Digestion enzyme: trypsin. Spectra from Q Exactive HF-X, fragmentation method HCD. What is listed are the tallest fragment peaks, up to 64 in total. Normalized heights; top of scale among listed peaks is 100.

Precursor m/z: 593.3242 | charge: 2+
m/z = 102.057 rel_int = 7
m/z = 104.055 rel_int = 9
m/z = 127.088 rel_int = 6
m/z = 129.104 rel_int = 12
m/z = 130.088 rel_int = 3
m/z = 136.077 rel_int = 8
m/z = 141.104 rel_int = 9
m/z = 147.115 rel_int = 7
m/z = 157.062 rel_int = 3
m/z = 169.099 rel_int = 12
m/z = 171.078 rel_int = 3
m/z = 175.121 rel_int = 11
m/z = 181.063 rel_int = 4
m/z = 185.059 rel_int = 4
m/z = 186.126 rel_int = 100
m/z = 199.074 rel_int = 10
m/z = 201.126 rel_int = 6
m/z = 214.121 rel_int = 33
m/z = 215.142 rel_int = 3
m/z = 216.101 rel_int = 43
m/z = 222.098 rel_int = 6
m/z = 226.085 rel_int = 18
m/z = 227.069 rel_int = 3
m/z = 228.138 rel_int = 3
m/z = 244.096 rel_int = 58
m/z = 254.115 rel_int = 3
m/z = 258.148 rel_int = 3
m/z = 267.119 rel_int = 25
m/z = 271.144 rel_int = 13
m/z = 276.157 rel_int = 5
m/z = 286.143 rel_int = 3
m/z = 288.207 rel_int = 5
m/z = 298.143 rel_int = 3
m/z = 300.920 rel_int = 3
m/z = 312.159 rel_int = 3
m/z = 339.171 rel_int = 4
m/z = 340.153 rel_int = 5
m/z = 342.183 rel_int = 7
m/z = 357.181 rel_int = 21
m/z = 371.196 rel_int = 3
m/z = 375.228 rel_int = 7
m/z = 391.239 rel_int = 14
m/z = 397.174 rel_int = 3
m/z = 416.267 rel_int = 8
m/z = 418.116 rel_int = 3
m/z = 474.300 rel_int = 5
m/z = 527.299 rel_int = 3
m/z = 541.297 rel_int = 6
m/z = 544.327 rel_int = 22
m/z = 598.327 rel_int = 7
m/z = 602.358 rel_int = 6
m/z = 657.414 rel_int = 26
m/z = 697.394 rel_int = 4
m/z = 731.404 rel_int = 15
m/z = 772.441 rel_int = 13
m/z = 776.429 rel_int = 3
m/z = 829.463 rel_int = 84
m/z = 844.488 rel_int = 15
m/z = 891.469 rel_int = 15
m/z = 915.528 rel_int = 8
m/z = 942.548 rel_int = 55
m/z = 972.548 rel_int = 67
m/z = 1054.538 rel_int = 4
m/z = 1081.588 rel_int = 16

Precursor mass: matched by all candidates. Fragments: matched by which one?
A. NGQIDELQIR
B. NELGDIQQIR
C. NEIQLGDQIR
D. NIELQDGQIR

B, NELGDIQQIR.

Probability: 0.99
Peaks accounted for:
- y1, 175.12
- y2, 288.21
- y3, 416.27
- y4, 544.33
- y5, 657.41
- y6, 772.44
- y7, 829.46
- y8, 942.55
- b2, 244.10
- b3, 357.18
- y4-NH3, 527.30
- b2-H2O, 226.09
- b2-NH3, 227.07
- b3-H2O, 339.17
- b3-NH3, 340.15
- b4-NH3, 397.17
- a2, 216.10
- internal-LGD, 286.14
- E immonium, 102.06
Probable co-eluting peptide: NVGAIEQVVEK (2+), giving y1 147.12, b2 214.12, b3 271.14, y2 276.16, b4 342.18, y3 375.23, y4 474.30, y5 602.36, y6 731.40, y7 844.49, y8 915.53, y9 972.55